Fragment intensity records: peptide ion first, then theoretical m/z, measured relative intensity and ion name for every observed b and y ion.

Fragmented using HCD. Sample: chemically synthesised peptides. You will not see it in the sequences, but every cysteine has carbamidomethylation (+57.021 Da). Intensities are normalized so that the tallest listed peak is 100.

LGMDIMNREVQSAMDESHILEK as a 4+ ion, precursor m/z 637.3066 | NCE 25
[147.1128,8] [y1], [171.1128,12] [b2], [276.1554,4] [y2], [302.1533,2] [b3]
[363.7109,2] [y6^2+], [389.2395,3] [y3], [417.1802,9] [b4], [428.2322,3] [y7^2+]
[485.7456,4] [y8^2+], [530.2643,2] [b5], [530.7493,4] [b9^2+], [551.2659,8] [y9^2+]
[580.2836,3] [b10^2+], [586.7844,5] [y10^2+], [591.2930,3] [y15^3+], [629.3073,6] [y16^3+]
[630.3005,17] [y11^2+], [672.9874,44] [y17^3+], [694.3297,9] [y12^2+], [710.6821,28] [y18^3+]
[726.4145,5] [y6], [749.0244,50] [y19^3+], [792.7046,41] [y20^3+], [811.7117,100] [y21^3+]
[855.4570,6] [y7], [943.4573,4] [y16^2+], [970.4840,8] [y8], [1008.9775,3] [y17^2+]
[1079.4899,2] [b19^2+], [1101.5245,10] [y9], [1123.0330,3] [y19^2+], [1159.5598,3] [b10]
[1172.5616,2] [y10], [1259.5936,4] [y11]

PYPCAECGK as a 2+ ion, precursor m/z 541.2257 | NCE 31
[147.1128,1] [y1], [204.1343,1] [y2], [261.1234,21] [b2], [362.6413,1] [y6^2+]
[364.1649,6] [y3], [411.1677,60] [y7^2+], [492.6993,9] [y8^2+], [493.2075,5] [y4]
[518.2068,1] [b4], [564.2446,8] [y5], [718.2865,1] [b6], [724.2753,9] [y6]
[821.3281,100] [y7], [984.3914,5] [y8]

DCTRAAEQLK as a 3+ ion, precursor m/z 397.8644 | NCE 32
[147.1128,54] [y1], [194.6314,1] [y3^2+], [260.1969,33] [y2], [267.1105,6] [b4^2+]
[276.0649,9] [b2], [388.2554,9] [y3], [408.2403,19] [y7^2+], [458.7642,100] [y8^2+]
[517.2980,20] [y4], [533.2137,4] [b4], [588.3351,11] [y5], [604.2508,4] [b5]
[659.3723,11] [y6], [675.2879,5] [b6], [804.3305,4] [b7]

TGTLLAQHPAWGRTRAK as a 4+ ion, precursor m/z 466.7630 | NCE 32
[147.1128,1] [y1], [159.0764,24] [b2], [260.1241,10] [b3], [344.7143,1] [y6^2+]
[348.2017,9] [y9^3+], [373.2082,1] [b4], [374.2510,1] [y3], [393.8880,9] [y10^3+]
[436.5742,2] [y11^3+], [437.7539,5] [y7^2+], [460.2532,17] [y12^3+], [460.2534,17] [b9^2+]
[473.2725,6] [y8^2+], [475.2987,1] [y4], [497.9479,31] [y13^3+], [521.7989,100] [y9^2+]
[535.6426,9] [y14^3+], [569.3251,3] [y15^3+], [573.3130,2] [b16^3+], [588.3323,2] [y16^3+]
[590.3283,58] [y10^2+], [617.3224,2] [b12^2+], [654.3576,37] [y11^2+], [689.8762,82] [y12^2+]
[695.3729,1] [b13^2+], [746.4182,48] [y13^2+], [802.9603,7] [y14^2+], [1042.5905,2] [y9]

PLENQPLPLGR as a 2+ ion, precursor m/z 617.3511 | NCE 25
[175.1190,4] [y1], [211.1441,32] [b2], [232.1404,10] [y2], [340.1867,25] [b3]
[345.2245,2] [y3], [442.2773,41] [y4], [447.7614,1] [y8^2+], [454.2296,15] [b4]
[512.2827,2] [y9^2+], [555.3613,4] [y5], [568.8248,7] [y10^2+], [582.2882,42] [b5]
[652.4141,100] [y6], [679.3409,1] [b6], [780.4727,11] [y7], [792.4250,10] [b7]
[894.5156,18] [y8], [1023.5582,29] [y9], [1136.6422,5] [y10]

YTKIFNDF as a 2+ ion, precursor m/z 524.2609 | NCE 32
[166.0863,100] [y1], [265.1183,19] [b2], [281.1132,38] [y2], [393.2133,14] [b3]
[395.1561,6] [y3], [441.7214,3] [b7^2+], [506.2973,33] [b4], [542.2245,13] [y4]
[653.3657,13] [b5], [655.3086,7] [y5], [767.4086,10] [b6], [783.4036,33] [y6]
[882.4356,20] [b7], [884.4512,32] [y7]

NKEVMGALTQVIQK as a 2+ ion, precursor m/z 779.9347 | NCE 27
[147.1128,48] [y1], [243.1452,47] [b2], [275.1714,32] [y2], [372.1878,39] [b3]
[471.2562,61] [b4], [602.2966,42] [b5], [615.3824,21] [y5], [716.4301,25] [y6]
[730.3552,27] [b7], [843.4393,23] [b8], [957.5728,100] [y9], [1088.6133,90] [y10]
[1171.6140,24] [b11], [1187.6816,71] [y11], [1284.6980,23] [b12], [1316.7242,58] [y12]

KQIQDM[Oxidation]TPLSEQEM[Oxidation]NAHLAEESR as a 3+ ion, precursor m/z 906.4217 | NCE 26
[175.1190,10] [y1], [257.1608,12] [b2], [262.1510,65] [y2], [370.2449,35] [b3]
[391.1936,30] [y3], [421.2118,35] [y7^2+], [456.7303,13] [y8^2+], [498.3035,18] [b4]
[520.2361,27] [y4], [587.2695,25] [y10^2+], [591.2733,77] [y5], [613.3304,37] [b5]
[651.7908,21] [y11^2+], [704.3574,55] [y6], [715.8201,26] [y12^2+], [823.8574,31] [y14^2+]
[841.4163,59] [y7], [861.4135,36] [b7], [912.4534,24] [y8], [928.9258,100] [y16^2+]
[938.9244,13] [b16^2+], [979.4496,19] [y17^2+], [1007.4539,36] [b17^2+], [1026.4963,20] [y9]
[1052.9673,45] [y18^2+], [1071.5503,15] [b9], [1110.4808,39] [y19^2+], [1173.5317,13] [y10]
[1174.5101,26] [y20^2+], [1228.5570,28] [b21^2+], [1231.0521,41] [y21^2+]

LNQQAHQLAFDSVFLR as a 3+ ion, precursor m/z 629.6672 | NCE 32
[175.1190,28] [y1], [228.1343,31] [b2], [288.2030,14] [y2], [346.6774,6] [b6^2+]
[356.1928,9] [b3], [410.7067,23] [b7^2+], [435.2714,50] [y3], [467.2487,7] [b8^2+]
[484.2514,3] [b4], [502.7672,4] [b9^2+], [534.3398,23] [y4], [555.2885,3] [b5]
[621.3719,100] [y5], [666.8566,25] [y11^2+], [692.3475,11] [b6], [702.3751,9] [y12^2+]
[736.3988,93] [y6], [766.4044,8] [y13^2+], [820.4060,23] [b7], [830.4337,7] [y14^2+]
[883.4672,98] [y7], [887.4552,38] [y15^2+], [933.4901,8] [b8], [954.5043,72] [y8]
[1004.5272,16] [b9], [1067.5884,35] [y9], [1195.6470,27] [y10], [1332.7059,11] [y11]
[1403.7430,5] [y12]

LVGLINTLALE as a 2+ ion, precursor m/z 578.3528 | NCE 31
[148.0604,100] [y1], [213.1598,19] [b2], [261.1445,74] [y2], [270.1812,12] [b3]
[332.1816,9] [y3], [383.2653,14] [b4], [445.2657,2] [y4], [496.3493,6] [b5]
[610.3923,4] [b6], [711.4399,25] [b7], [824.5240,10] [b8], [895.5612,20] [b9]

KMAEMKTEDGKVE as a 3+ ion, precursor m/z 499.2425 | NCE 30
[148.0604,100] [y1], [247.1288,25] [y2], [260.1427,16] [b2], [331.1798,3] [b3]
[360.1826,2] [b6^2+], [389.1849,12] [y7^2+], [410.7064,6] [b7^2+], [432.2453,21] [y4]
[453.2324,10] [y8^2+], [460.2224,14] [b4], [475.2277,7] [b8^2+], [518.7526,25] [y9^2+]
[547.2722,25] [y5], [561.2519,11] [b10^2+], [583.2739,11] [y10^2+], [591.2629,18] [b5]
[618.7925,79] [y11^2+], [625.2994,33] [b11^2+], [674.8336,27] [b12^2+], [676.3148,18] [y6]
[684.3127,76] [y12^2+], [719.3578,15] [b6], [777.3625,21] [y7], [905.4575,3] [y8]
[1121.4966,4] [b10]

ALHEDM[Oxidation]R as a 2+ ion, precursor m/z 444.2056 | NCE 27
[175.1190,15] [y1], [185.1284,7] [b2], [322.1544,26] [y2], [322.1874,15] [b3]
[352.1451,100] [y5^2+], [408.6871,21] [y6^2+], [566.2239,32] [y4], [703.2828,9] [y5]

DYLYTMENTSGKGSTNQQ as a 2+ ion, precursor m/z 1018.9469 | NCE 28
[147.0764,31] [y1], [275.1350,20] [y2], [279.0975,96] [b2], [389.1779,8] [y3]
[392.1816,100] [b3], [555.2449,10] [b4], [656.2926,22] [b5], [787.3331,10] [b6]
[819.3955,24] [y8], [906.4276,33] [y9], [916.3757,7] [b7], [1007.4752,15] [y10]
[1121.5182,29] [y11], [1250.5608,29] [y12], [1381.6012,13] [y13], [1482.6489,11] [y14]

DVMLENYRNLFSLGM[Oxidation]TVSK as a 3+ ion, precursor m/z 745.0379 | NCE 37
[147.1128,33] [y1], [215.1026,100] [b2], [234.1448,67] [y2], [333.2133,16] [y3]
[346.1431,35] [b3], [434.2609,14] [y4], [581.2963,7] [y5], [638.3178,35] [y6]
[751.4019,13] [y7], [823.4219,7] [y14^2+], [838.4339,30] [y8], [887.9432,11] [y15^2+]
[944.4853,12] [y16^2+], [985.5023,13] [y9], [1021.4772,6] [b8], [1135.5200,23] [b9]
[1248.6041,7] [b10]